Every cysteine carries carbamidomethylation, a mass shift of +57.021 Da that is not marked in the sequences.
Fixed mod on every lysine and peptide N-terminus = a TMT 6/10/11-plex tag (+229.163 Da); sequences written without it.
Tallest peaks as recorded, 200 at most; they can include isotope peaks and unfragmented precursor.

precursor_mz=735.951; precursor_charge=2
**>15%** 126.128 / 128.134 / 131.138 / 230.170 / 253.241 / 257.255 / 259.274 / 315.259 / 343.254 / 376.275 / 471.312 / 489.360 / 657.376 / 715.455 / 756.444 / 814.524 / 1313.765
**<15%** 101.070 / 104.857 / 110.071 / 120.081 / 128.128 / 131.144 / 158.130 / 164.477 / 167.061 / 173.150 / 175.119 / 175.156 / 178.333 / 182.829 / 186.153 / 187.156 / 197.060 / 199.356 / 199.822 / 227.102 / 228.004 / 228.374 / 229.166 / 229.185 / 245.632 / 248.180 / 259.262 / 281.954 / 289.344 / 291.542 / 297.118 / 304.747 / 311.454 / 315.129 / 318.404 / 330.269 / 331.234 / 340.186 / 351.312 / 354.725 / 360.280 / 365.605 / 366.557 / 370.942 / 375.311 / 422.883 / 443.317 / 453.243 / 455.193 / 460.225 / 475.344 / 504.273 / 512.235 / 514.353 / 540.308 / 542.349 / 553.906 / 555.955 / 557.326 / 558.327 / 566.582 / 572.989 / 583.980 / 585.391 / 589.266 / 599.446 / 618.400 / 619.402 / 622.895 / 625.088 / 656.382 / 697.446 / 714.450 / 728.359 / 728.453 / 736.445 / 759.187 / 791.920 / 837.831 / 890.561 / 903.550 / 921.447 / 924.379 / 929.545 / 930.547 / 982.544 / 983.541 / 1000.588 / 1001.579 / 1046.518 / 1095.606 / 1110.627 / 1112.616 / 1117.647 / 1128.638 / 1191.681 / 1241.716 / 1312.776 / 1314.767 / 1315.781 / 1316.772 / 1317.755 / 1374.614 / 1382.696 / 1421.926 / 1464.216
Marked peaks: 376.28 = y1, 489.36 = y2, 618.40 = y3, 715.46 = y4, 814.52 = y5, 929.55 = y6, 1000.59 = y7, 1128.64 = y8, 343.25 = b1, 471.31 = b2, 542.35 = b3, 657.38 = b4, 756.44 = b5, 982.54 = b7, 697.45 = y4-H2O, 1110.63 = y8-H2O, 315.26 = a1, 443.32 = a2, 514.35 = a3, 728.45 = a5, 227.10 = int PE, 315.13 = int QAD, 340.19 = int PEL, 101.07 = Q immonium, 230.17 = whole tag, 126.13 = reporter, 128.13 = reporter, 128.13 = reporter, 131.14 = reporter, 131.14 = reporter, 619.40 = y3 M+1, 930.55 = y6 M+1, 983.54 = b7 M+1
Candidate sequences:
1. LQADVPELK (confidence 0.99)
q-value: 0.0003 | Species: Mytilus galloprovincialis

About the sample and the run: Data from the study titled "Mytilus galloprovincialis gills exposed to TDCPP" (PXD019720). Source species: Mytilus galloprovincialis. Experimental condition: run type: fraction series; material: gills; mixed conditions: control, solvent control (acetone) and TDCPP 10 µg/L at 7 and 28 days; extract: high pH reversed-phase peptide fraction; fraction: fraction 4. Peptides were produced with trypsin as the protease. Spectra from LTQ Orbitrap Elite.